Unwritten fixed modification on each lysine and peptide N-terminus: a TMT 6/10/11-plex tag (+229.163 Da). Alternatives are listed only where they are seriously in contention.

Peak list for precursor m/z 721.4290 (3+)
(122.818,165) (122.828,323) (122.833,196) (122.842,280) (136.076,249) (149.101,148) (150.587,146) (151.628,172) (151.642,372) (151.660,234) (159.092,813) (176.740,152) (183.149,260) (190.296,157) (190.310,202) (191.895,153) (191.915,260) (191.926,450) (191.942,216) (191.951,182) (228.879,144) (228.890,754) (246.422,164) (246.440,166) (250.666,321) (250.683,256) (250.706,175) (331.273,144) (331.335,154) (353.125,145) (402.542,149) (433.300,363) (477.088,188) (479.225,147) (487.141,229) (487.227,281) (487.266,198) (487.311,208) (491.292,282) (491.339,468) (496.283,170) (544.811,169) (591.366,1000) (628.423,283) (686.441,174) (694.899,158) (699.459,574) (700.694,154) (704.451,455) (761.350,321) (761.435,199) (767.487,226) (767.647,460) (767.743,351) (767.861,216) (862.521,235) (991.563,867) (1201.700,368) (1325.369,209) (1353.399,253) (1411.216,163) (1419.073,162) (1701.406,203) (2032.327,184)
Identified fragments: y_2 +GK at 433.300; y_4 +GT at 591.366; y_5 +I at 704.451; b_4 at 628.423; b_5 +A at 699.459; b_6 +Y at 862.521; b_7 +E at 991.563; b_9 +PI at 1201.700; y_5-H2O at 686.441; Y immonium at 136.076; W immonium at 159.092
Likeliest peptide: VSVLAYEPIWAIGTGK [secure]
Molecular formula: C97[13C]8H166N20[15N]2O26
Monoisotopic mass: 2161.2553 Da
Share of listed intensity explained: 31%
Bonds covered: 8 of 15
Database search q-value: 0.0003
Protein: Triosephosphate isomerase (tpiA, A0A0J6UPB2)
Protein positions: 161-176
Organism: Lacticaseibacillus rhamnosus

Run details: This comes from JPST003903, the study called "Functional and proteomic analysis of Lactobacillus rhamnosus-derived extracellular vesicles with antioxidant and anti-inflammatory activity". The sample is from Lacticaseibacillus rhamnosus. Vesicles lysed in 8 M urea, reduced with DTT, alkylated with iodoacetamide, trypsin digested, C18 desalted, TMT 6-plex labelled and pooled; nano-LC on PepMap C18 50 cm, 180 min gradient, Orbitrap Exploris 480. Recorded for this sample: strain: BS-Pro-8 (KCTC 15876BP); material: bacterial vesicles (extracellular vesicles and cell-derived vesicles, pooled); method: TMT 6-plex, nano-LC C18, Orbitrap Exploris 480; tmt channels: extracellular vesicles and cell-derived vesicles. The protein sample was treated with trypsin for digestion. The spectra were recorded with HCD fragmentation.